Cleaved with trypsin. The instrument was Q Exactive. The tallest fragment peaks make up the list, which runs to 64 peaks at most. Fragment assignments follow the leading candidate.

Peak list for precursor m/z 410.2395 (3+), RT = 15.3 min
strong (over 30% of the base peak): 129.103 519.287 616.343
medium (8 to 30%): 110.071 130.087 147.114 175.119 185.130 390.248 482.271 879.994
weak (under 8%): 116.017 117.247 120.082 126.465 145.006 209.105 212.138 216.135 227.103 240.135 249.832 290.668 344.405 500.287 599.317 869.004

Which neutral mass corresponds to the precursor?
With 1.00728 as the proton mass, (m/z − 1.00728) × 3 = 1227.697 Da.

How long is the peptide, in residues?
Length: 11 residues.

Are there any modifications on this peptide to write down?
No, nothing to report.

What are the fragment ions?
175.119 → y1 +R
390.248 → y3 +SK
519.287 → y4 +E
616.343 → y5 +P
500.287 → b5
599.317 → y5-NH3
240.135 → b2-NH3
482.271 → b5-H2O
216.135 → SK internal
227.103 → PE internal

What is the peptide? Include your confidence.
KQAATLPESKR
Confidence in the match: 99%

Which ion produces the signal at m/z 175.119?
Assignment for m/z 175.119: y1, i.e. the last residue (R), charge 1+.

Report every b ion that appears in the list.
b5.

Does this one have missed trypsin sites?
Missed sites: 2, after K1 and K10.

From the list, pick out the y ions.
y1, y3, y4 and y5.